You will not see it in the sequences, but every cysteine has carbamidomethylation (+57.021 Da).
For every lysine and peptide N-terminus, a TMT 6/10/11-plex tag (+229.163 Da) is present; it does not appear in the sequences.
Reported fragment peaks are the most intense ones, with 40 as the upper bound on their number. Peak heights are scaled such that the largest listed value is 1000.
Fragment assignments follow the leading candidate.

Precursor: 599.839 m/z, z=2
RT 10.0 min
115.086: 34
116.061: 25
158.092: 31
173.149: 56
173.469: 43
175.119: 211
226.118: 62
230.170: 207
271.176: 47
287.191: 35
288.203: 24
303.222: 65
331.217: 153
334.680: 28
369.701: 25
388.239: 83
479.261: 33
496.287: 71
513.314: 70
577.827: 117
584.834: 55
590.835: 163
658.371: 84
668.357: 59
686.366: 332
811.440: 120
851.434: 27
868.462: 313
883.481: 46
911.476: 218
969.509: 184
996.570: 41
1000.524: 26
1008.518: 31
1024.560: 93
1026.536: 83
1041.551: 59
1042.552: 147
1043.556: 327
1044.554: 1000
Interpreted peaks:
158.09: y1-NH3
175.12: y1
226.12: int(PQ)
230.17: tag ion
271.18: y2-NH3
288.20: y2
303.22: a1
331.22: b1
388.24: b2
496.29: y4-NH3
513.31: y4
590.84: parent-H2O²⁺
658.37: a5
668.36: b5-H2O
686.37: b5
811.44: y7
851.43: y8-NH3
868.46: y8
883.48: a7
911.48: b7
996.57: a8
1024.56: b8
Leading candidate: TGPNSPQLR (99%)
Modified residues: only the fixed ones
Formula: C48[13C]4H88N15[15N]O16
Calculated mass: 1197.6669 Da
Intensity explained: 52%
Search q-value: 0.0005
Organism: Chaetomium thermophilum
Observed mass: 1197.663 Da
Stretches of unproven order: P3-S5, P6-Q7

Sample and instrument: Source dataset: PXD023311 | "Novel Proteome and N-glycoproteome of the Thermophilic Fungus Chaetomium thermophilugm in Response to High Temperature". This one is from Thermochaetoides thermophila. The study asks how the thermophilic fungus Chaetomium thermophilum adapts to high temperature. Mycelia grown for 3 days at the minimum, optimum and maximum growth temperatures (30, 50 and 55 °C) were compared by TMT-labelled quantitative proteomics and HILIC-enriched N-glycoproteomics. Sample conditions: strain: CGMCC 3.17990; material: mycelium; medium: CCM medium; time: 3 days growth; temperature: 30, 50 and 55 °C mixed in one TMT set; fraction: 11. The protease here was trypsin. Precursors were fragmented using HCD; instrument: Q Exactive Plus.